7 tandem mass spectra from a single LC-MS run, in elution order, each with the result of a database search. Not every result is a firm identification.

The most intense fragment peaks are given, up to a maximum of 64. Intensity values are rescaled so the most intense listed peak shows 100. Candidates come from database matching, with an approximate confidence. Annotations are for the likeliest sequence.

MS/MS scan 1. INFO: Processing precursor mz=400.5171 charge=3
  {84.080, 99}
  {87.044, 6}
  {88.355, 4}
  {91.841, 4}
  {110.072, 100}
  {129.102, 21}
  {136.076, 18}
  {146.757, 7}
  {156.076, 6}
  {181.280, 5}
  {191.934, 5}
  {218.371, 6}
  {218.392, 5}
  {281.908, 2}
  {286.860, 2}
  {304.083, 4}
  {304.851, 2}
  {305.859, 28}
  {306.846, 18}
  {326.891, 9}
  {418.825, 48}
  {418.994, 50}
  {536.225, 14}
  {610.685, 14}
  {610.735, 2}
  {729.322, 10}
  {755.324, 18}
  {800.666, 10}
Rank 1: unidentified
Measured neutral mass: 1198.529 Da

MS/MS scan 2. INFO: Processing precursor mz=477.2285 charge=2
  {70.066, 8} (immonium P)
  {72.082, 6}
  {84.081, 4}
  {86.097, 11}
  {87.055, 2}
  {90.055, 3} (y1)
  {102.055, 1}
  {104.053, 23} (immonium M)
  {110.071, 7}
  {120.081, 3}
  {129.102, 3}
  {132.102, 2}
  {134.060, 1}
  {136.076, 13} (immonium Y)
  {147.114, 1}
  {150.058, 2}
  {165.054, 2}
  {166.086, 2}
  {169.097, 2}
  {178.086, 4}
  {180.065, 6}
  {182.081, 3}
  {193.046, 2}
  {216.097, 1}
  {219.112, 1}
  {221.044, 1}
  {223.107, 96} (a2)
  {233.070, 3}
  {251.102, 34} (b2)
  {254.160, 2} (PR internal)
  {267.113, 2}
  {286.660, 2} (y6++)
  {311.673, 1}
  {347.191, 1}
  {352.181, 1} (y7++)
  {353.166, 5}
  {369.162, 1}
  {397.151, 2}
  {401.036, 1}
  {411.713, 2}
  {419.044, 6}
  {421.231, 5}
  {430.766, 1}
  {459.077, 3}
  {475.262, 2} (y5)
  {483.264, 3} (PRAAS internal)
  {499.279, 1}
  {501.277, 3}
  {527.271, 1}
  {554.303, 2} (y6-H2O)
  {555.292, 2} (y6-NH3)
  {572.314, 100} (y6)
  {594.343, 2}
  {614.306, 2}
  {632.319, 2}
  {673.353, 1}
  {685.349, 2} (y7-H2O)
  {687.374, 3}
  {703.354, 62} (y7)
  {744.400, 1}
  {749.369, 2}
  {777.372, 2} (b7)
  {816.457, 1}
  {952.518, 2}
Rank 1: SYMPRAASA - 0.90
Modifications: none; Bond coverage: 5 of 8; Measured neutral mass: 952.442 Da; Order not fixed by the main ion series: S1-Y2, R5-A7

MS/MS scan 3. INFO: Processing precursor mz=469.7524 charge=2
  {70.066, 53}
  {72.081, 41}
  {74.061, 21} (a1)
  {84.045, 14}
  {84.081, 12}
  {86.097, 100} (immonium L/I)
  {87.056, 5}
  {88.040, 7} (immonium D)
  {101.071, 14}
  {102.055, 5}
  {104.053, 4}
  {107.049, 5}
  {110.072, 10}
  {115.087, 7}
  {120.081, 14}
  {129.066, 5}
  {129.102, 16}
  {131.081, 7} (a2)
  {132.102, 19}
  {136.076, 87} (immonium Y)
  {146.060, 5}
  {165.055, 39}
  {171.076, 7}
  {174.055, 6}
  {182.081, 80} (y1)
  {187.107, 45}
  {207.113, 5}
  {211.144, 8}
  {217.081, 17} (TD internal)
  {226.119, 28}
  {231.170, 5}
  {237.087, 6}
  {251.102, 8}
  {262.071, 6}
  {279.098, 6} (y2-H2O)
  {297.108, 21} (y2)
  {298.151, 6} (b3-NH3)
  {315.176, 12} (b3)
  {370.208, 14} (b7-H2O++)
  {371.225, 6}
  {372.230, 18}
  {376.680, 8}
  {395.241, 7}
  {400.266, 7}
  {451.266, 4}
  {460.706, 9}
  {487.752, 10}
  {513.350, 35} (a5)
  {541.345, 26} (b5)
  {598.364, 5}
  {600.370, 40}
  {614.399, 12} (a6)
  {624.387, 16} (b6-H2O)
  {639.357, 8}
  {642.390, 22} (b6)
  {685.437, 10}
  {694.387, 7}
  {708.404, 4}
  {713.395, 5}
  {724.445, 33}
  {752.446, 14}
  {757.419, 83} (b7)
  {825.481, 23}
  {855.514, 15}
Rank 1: TGRLLTDY - 0.85
Modifications: none; Bond coverage: 4 of 7; Measured neutral mass: 937.490 Da; Order not fixed by the main ion series: T1-R3

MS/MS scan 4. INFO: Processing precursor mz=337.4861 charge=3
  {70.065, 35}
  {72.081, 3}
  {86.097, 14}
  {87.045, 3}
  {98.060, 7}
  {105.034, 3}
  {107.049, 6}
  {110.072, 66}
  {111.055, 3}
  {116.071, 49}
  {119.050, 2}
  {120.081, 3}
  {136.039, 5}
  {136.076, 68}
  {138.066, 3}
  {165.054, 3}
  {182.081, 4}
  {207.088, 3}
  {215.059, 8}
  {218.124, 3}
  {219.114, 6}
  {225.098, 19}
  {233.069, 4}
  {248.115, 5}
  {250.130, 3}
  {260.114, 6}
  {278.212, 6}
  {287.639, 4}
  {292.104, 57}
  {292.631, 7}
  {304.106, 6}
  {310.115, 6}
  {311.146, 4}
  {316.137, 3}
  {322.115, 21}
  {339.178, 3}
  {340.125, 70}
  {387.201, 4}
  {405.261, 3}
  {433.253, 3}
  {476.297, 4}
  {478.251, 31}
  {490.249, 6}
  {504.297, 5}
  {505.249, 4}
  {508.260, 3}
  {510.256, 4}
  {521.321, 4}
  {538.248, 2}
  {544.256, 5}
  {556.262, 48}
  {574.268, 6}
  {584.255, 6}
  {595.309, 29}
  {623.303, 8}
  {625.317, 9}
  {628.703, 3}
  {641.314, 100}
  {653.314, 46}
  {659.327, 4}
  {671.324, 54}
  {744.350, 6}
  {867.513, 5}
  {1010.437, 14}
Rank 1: no confident match
Measured neutral mass: 1009.436 Da

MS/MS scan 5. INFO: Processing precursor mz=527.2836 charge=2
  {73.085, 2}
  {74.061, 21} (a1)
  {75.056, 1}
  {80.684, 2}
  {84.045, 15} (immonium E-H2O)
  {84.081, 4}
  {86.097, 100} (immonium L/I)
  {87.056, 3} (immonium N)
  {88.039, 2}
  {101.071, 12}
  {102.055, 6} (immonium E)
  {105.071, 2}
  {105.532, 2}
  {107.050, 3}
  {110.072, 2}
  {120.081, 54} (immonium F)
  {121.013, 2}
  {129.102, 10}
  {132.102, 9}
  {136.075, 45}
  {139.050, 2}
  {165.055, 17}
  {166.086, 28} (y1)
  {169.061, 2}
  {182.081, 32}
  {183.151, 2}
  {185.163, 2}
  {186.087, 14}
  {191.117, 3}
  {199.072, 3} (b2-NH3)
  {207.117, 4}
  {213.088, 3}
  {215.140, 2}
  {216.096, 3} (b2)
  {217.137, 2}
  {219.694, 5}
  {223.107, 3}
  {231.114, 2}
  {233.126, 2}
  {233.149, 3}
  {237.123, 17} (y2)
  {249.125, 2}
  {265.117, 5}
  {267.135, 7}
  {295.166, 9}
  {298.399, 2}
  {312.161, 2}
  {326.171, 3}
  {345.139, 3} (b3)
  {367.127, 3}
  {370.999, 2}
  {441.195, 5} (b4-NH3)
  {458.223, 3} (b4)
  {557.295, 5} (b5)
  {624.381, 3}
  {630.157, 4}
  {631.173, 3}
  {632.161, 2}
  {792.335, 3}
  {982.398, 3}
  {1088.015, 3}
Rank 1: TNELVIFAF - 0.90
Modifications: none; Bond coverage: 6 of 8; Measured neutral mass: 1052.553 Da; Order not fixed by the main ion series: T1-N2, I6-F7

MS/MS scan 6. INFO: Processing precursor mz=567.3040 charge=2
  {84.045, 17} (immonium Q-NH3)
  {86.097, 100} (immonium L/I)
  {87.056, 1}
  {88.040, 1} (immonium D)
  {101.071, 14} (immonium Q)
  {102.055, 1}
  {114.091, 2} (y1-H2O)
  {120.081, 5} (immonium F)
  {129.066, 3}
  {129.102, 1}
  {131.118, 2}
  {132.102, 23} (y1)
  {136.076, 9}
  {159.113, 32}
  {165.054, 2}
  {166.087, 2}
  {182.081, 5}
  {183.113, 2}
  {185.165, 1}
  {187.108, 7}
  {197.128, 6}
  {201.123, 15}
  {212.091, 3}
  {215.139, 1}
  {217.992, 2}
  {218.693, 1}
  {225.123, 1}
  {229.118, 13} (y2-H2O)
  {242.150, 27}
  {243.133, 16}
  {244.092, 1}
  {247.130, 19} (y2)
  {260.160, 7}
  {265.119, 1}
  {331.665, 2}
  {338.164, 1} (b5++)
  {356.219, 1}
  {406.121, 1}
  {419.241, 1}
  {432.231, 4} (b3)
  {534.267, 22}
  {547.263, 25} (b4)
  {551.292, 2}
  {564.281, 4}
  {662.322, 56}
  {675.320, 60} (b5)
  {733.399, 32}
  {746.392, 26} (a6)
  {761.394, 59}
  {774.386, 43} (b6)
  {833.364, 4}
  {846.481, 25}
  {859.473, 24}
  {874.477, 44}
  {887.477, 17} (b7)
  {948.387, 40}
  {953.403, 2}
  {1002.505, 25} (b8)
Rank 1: RFQDQVLDL - 0.90
Modifications: none; Bond coverage: 6 of 8; Measured neutral mass: 1132.593 Da; Order not fixed by the main ion series: R1-Q3

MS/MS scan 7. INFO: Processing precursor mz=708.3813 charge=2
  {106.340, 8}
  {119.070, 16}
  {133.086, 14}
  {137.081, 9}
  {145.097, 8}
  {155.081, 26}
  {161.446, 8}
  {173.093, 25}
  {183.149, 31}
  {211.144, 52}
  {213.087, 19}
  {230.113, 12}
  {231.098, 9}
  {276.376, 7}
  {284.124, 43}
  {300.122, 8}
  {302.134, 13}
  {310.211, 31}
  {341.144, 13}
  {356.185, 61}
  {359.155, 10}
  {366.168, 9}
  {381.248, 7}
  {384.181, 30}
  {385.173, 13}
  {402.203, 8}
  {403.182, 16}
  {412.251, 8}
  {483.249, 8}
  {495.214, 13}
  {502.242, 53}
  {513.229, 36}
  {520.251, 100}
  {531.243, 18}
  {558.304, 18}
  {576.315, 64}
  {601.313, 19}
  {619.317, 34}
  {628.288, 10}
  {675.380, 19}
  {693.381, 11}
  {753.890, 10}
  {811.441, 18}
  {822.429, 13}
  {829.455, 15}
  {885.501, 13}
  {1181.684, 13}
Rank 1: unidentified
Measured neutral mass: 1414.748 Da

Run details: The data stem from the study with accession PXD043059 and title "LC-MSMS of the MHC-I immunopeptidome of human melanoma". This one is from Homo sapiens. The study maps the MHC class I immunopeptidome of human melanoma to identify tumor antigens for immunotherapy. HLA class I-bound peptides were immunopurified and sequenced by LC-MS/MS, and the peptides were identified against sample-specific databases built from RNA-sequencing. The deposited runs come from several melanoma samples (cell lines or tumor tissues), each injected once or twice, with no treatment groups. The sample: extract: MHC class I immunoprecipitated peptides. Digestion protocol: none (no protease). The measurements were made on orbitrap.